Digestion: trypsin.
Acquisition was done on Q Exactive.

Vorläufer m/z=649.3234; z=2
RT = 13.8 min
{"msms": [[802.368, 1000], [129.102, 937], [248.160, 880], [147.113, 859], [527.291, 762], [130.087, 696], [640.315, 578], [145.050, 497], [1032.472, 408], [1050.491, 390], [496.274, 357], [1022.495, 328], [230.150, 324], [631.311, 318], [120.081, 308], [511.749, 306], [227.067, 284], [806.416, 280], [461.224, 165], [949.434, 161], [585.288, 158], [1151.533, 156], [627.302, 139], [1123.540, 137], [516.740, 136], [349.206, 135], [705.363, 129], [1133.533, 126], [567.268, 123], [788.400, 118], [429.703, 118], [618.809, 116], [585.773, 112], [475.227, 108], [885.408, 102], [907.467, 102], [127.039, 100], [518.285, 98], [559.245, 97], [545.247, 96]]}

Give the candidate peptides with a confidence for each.
[Acetyl]-SDTGRKDFTTK 99%

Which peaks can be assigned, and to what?
Imm-F at 120.081 | y1-H2O at 129.102 | y1-NH3 at 130.087 | y1 at 147.113 | b2-H2O at 227.067 | y2-H2O at 230.150 | y2 at 248.160 | y3 at 349.206 | b8++ at 475.227 | y4 at 496.274 | b9-H2O++ at 516.740 | y9-H2O++ at 518.285 | y9++ at 527.291 | b5 at 559.245 | b10-H2O++ at 567.268 | p-H2O++ at 640.315 | b7 at 802.368 | b8 at 949.434 | a9 at 1022.495 | b9-H2O at 1032.472 | b9 at 1050.491 | a10 at 1123.540 | b10-H2O at 1133.533 | b10 at 1151.533

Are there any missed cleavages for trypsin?
2 in total, after R5 and K6.

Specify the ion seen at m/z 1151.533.
m/z 1151.533 is assigned as b10, that is, the first 10 residues (SDTGRKDFTT), charge 1+.

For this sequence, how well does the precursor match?
Since the calculated m/z is 649.3228, the error works out to +1.0 ppm.

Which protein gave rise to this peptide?
Heat shock protein Awh11, putative (AFUA_1G17370, Q4WR66, Aspergillus fumigatus), residues 2 to 12.